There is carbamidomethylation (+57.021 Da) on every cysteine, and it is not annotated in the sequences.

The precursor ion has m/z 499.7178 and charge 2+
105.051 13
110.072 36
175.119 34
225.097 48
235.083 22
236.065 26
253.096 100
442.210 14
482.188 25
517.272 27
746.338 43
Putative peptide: DHGGDENVR, 0.99
Mods: none
Molecular formula: C38H59N15O17
Theoretical neutral mass: 997.4213 Da
Mass error: -0.3 ppm
Cleavages seen: 4 of 8
Observed mass: 997.421 Da
Residues whose order the peaks leave open: G3-D5, E6-V8
Fragment ions:
105.051 13 ?
110.072 36 Imm-H
175.119 34 y(1)
225.097 48 a(2)
235.083 22 b(2)-H2O
236.065 26 ?
253.096 100 b(2)
442.210 14 y(8)^2
482.188 25 ?
517.272 27 y(4)
746.338 43 y(7)

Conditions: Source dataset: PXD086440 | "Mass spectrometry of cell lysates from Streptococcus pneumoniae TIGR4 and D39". The study covers Streptococcus pneumoniae TIGR4 and Streptococcus pneumoniae D39. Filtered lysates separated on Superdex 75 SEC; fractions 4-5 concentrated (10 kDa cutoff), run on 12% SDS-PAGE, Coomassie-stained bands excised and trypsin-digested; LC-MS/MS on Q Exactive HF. Experimental condition: strain: D39; genotype: wild type; material: cell lysate; extract: size-exclusion fractions 4-5, >10 kDa, SDS-PAGE band. The digesting enzyme was trypsin. Instrument | Q Exactive HF.